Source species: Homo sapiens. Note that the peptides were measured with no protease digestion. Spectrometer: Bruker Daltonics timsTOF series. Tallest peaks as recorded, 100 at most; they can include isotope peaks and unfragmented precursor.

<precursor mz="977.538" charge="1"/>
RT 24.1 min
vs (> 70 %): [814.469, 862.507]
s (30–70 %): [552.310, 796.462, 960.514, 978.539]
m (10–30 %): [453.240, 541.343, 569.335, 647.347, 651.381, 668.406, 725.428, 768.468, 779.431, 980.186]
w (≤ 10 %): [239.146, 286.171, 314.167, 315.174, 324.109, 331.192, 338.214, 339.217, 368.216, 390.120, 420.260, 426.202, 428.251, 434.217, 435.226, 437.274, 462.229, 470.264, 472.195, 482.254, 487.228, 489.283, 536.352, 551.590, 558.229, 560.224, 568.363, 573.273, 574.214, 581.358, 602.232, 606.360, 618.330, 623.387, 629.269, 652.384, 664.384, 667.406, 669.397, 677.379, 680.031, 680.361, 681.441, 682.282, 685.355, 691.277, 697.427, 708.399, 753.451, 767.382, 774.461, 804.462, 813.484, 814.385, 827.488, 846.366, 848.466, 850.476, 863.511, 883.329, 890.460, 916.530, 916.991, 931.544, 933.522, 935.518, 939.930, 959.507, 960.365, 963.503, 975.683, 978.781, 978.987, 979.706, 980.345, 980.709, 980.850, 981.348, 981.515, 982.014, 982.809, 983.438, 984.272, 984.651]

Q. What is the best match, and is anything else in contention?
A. DVVRVVGAY
Est. probability: 0.99

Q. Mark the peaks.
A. 286.171: a3, 314.167: b3, 315.174: b3 isotope, 453.240: b4-NH3, 470.264: b4, 541.343: a5, 552.310: b5-NH3, 569.335: b5, 647.347: y6-NH3, 651.381: b6-NH3, 652.384: b6-NH3 isotope, 664.384: y6, 668.406: b6, 697.427: a7, 708.399: b7-NH3, 725.428: b7, 768.468: a8, 779.431: b8-NH3, 796.462: b8, 862.507: y8, 863.511: y8 isotope, 959.507: precursor-H2O, 960.514: precursor-NH3

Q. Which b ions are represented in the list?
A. b3, b4, b5, b6, b7 and b8.

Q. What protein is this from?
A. GH3 domain-containing protein (GHDC, Q8N2G8), residues 366 to 374.